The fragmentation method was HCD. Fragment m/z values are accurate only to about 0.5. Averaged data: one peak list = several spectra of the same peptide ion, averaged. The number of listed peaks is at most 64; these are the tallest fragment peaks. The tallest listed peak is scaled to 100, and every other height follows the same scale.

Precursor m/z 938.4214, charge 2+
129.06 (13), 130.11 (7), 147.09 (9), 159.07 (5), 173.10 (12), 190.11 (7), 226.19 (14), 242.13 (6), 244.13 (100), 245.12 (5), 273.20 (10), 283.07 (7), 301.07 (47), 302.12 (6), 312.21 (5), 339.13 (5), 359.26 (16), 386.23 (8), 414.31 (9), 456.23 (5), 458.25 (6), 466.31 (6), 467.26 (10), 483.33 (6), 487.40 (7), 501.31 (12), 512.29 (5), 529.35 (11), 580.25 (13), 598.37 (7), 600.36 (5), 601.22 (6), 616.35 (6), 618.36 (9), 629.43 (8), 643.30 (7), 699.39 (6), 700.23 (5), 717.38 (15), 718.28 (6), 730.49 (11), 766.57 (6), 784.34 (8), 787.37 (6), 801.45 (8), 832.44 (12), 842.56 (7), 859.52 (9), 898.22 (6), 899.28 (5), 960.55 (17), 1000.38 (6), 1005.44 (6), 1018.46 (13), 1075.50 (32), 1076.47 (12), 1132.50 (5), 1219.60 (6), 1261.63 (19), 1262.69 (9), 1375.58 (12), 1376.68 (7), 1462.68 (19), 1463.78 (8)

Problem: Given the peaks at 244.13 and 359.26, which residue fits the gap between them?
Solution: Delta = 115.13; match: aspartate (D) (residue mass 115.03).

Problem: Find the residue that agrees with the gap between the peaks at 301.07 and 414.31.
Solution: The gap comes to 113.24. The residue that fits is leucine or isoleucine (L/I), residue mass 113.08.

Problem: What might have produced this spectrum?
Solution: GDQLSNWDTESNAVDPK
Match confidence: near certain

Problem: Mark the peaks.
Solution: 129.06: y1-H2O; 147.09: y1; 159.07: imm(W); 173.10: b2; 226.19: y2-H2O; 244.13: y2; 273.20: a3; 283.07: b3-H2O; 301.07: b3; 359.26: y3; 386.23: a4; 414.31: b4; 458.25: y4; 483.33: b5-H2O; 501.31: b5; 512.29: y5-NH3; 529.35: y5; 598.37: b6-NH3; 643.30: y6; 730.49: y7; 784.34: b7-NH3; 801.45: b7; 842.56: y8-NH3; 859.52: y8; 960.55: y9; 1000.38: b9-NH3; 1075.50: y10; 1076.47: y10 isotope; 1261.63: y11; 1262.69: y11 isotope; 1375.58: y12; 1376.68: y12 isotope; 1462.68: y13; 1463.78: y13 isotope

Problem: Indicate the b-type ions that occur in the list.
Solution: b2, b3, b4, b5 and b7.

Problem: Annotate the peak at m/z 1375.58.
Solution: The signal at m/z 1375.58 is annotated y12: the last 12 residues (NWDTESNAVDPK), charge 1+.